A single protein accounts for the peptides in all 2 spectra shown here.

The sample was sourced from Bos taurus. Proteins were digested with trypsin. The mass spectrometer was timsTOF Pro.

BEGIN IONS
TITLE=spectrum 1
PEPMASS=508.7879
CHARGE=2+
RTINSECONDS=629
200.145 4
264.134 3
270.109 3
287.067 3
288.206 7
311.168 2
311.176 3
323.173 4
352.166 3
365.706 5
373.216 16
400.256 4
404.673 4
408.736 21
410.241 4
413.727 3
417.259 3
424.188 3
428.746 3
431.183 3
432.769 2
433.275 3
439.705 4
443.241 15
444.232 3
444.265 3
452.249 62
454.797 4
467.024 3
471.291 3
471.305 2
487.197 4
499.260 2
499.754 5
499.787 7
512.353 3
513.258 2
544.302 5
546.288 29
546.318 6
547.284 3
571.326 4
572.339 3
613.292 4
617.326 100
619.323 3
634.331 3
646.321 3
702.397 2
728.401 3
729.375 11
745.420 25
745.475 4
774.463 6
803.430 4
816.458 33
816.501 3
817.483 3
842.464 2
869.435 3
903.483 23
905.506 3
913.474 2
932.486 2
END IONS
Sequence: ISAKAEELR, 0.99
Marked peaks: 288.206 (y2 +LR), 546.288 (y4 +EE), 617.326 (y5 +A), 745.420 (y6 +K), 373.216 (y6++), 816.458 (y7 +A), 408.736 (y7++), 903.483 (y8 +S), 452.249 (y8++), 400.256 (b4), 471.291 (b5 +A), 729.375 (b7 +EE), 842.464 (b8 +L), 728.401 (y6-NH3), 443.241 (y8-H2O++), 499.787 (p-H2O++)

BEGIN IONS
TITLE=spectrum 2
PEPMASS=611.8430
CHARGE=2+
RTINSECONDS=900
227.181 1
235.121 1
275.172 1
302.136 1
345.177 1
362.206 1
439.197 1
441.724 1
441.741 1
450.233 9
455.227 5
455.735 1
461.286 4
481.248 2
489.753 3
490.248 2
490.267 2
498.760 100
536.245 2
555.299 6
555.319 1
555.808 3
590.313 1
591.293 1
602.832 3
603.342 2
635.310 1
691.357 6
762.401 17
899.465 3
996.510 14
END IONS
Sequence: LLPHATEVSQK, 0.99
Marked peaks: 275.172 (y2 +QK), 362.206 (y3 +S), 590.313 (y5 +EV), 691.357 (y6 +T), 899.465 (y8 +HA), 450.233 (y8++), 996.510 (y9 +P), 498.760 (y9++), 555.299 (y10++ +L), 461.286 (b4), 345.177 (y3-NH3), 441.724 (y8-NH3++), 489.753 (y9-H2O++), 490.248 (y9-NH3++), 602.832 (p-H2O++), 235.121 (internal-PH), 302.136 (internal-ATE), 536.245 (internal-PHATE), 635.310 (internal-PHATEV)

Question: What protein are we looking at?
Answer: Apolipoprotein A-IV (APOA4, Q32PJ2).

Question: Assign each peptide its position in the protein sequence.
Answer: LLPHATEVSQK (113-123), ISAKAEELR (256-264).

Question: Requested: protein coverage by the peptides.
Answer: Coverage = 20/380 residues = 5%.